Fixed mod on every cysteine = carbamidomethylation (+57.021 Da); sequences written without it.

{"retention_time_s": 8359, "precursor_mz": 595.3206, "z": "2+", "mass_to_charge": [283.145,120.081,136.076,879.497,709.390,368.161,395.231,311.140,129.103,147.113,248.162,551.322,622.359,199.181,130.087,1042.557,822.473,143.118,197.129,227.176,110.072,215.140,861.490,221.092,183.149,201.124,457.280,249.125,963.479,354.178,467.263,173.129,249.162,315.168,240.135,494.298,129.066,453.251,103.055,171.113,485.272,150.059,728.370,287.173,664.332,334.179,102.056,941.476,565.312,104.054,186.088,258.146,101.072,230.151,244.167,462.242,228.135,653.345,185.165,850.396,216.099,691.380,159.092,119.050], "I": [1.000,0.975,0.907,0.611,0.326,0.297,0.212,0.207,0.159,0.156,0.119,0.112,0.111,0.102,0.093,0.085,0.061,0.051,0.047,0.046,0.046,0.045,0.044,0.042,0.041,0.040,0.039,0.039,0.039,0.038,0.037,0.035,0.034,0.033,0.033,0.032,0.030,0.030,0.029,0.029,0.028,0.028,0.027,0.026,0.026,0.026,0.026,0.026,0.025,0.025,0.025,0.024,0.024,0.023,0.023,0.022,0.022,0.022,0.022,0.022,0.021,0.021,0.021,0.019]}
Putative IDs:
1) FYGLSAGVFTK: 99%
Modifications: none
Formula: C58H84N12O15
Error: +7.3 ppm
Share of listed intensity explained: 86%
Cleavages seen: 10 of 10
Source protein: Aldehyde dehydrogenase 1A1 (ALDH1A1, P00352)
Taxon: Homo sapiens
Precursor neutral mass: 1188.627 Da
Order taken from the database: none
Labelled peaks: 101.07 -> int(AG-CO); 120.08 -> immonium F; 129.07 -> int(AG); 129.10 -> y1-H2O; 130.09 -> y1-NH3; 136.08 -> immonium Y; 143.12 -> int(GL-CO); 147.11 -> y1; 171.11 -> int(GL); 173.13 -> int(LS-CO); 201.12 -> int(LS); 216.10 -> int(SAG); 221.09 -> int(YG); 228.14 -> int(AGV); 230.15 -> y2-H2O; 240.14 -> int(GLS-H2O); 248.16 -> y2; 249.13 -> int(FT); 258.15 -> int(GLS); 283.15 -> a2; 311.14 -> b2; 315.17 -> int(SAGV); 334.18 -> int(YGL); 368.16 -> b3; 395.23 -> y3; 494.30 -> y4; 551.32 -> y5; 622.36 -> y6; 691.38 -> y7-H2O; 709.39 -> y7; 822.47 -> y8; 861.49 -> y9-H2O; 879.50 -> y9; 1042.56 -> y10

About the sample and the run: The sample comes from Homo sapiens. The method of fragmentation was HCD.